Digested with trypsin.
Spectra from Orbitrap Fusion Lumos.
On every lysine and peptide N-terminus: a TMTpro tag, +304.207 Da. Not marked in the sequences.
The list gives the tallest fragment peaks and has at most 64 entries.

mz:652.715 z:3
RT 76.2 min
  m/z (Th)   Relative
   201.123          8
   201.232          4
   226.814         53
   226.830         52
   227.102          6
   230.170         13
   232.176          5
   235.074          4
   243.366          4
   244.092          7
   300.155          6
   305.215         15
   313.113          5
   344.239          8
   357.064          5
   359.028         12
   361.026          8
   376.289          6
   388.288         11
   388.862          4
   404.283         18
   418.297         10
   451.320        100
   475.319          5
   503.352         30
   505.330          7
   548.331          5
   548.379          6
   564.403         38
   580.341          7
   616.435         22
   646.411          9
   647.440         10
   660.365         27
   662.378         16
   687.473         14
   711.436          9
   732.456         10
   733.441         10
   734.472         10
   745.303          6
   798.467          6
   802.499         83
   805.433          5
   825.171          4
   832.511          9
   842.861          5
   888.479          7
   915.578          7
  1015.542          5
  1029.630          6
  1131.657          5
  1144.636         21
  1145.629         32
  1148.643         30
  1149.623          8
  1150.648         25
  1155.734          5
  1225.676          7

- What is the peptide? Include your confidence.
  VVLADINESM[+15.9949]LK (confident, 99%)

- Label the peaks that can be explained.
  451.320 [y1]; 564.403 [y2]; 711.436 [y3]; 798.467 [y4]; 404.283 [b1]; 503.352 [b2]; 616.435 [b3]; 687.473 [b4]; 802.499 [b5]; 915.578 [b6]; 1029.630 [b7]; 647.440 [y3-CH4SO]; 734.472 [y4-CH4SO]; 376.289 [a1]; 300.155 [internal LAD]; 305.215 [intact tag]

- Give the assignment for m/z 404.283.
  m/z 404.283, ion b1, the first residue (V), charge 1+.

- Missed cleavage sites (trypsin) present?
  Missed sites: 0.

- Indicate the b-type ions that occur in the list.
  b1, b2, b3, b4, b5, b6 and b7.